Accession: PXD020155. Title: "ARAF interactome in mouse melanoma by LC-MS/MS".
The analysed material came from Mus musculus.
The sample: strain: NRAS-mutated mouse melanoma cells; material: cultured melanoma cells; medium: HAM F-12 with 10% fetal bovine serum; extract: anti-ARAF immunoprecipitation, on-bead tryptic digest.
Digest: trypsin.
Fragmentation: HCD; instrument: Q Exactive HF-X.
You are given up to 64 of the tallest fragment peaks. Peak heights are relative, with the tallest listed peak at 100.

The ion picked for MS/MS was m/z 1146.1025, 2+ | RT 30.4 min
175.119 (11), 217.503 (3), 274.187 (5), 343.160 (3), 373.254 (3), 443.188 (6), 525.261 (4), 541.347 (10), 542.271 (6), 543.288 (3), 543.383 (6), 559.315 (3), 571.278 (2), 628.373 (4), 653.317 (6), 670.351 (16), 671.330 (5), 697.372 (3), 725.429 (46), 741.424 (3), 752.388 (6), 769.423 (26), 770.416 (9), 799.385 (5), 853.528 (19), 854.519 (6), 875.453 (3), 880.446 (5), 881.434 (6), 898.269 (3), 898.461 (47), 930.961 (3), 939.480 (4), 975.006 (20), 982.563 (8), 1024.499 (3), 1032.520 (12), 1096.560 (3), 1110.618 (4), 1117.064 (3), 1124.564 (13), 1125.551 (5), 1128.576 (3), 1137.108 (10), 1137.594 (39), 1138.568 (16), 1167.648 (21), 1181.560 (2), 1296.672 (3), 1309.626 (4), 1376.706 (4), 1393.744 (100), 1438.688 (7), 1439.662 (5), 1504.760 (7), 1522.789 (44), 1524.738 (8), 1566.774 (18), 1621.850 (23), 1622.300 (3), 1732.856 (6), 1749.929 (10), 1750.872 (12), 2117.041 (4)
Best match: VKDAQQVEPEGQEKPSPAVVR
Chance of being right: 99%
Modified residues: none
Chemical formula: C98H163N29O34
Theoretical neutral mass: 2290.1917 Da
Precursor mass error: -0.6 ppm
Share of listed intensity explained: 85%
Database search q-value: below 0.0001
Source protein: Protein PRRC2C (Prrc2c, Q3TLH4)
Residues: 2080-2100
Taxon: Mus musculus
Neutral mass: 2290.190 Da
Order taken from the database: P17-A18
Peak identities:
y13: 1393.74
b8: 898.46
y7: 725.43
y14: 1522.79
precursor-NH3^2+: 1137.59
b7: 769.42
y15: 1621.85
y11: 1167.65
y18^2+: 975.01
y8: 853.53
b14: 1566.77
b6: 670.35
b10: 1124.56
y19^2+: 1032.52
b16: 1750.87
y1: 175.12
precursor-H2O^2+: 1137.11
y16: 1749.93
y5: 541.35
y9: 982.56
b13: 1438.69
y14-H2O: 1504.76
b16-H2O: 1732.86
b8-NH3: 881.43
b7-NH3: 752.39
b6-NH3: 653.32
DAQQ internal: 443.19
y2: 274.19
b8-H2O: 880.45
y17^2+: 939.48
y13-NH3: 1376.71
b12: 1309.63
y10: 1110.62
b5-NH3: 525.26
y6: 628.37
y20^2+: 1096.56
y17-NH3^2+: 930.96
y13^2+: 697.37
a7: 741.42
y3: 373.25
y16^2+: 875.45
y12: 1296.67
b11: 1181.56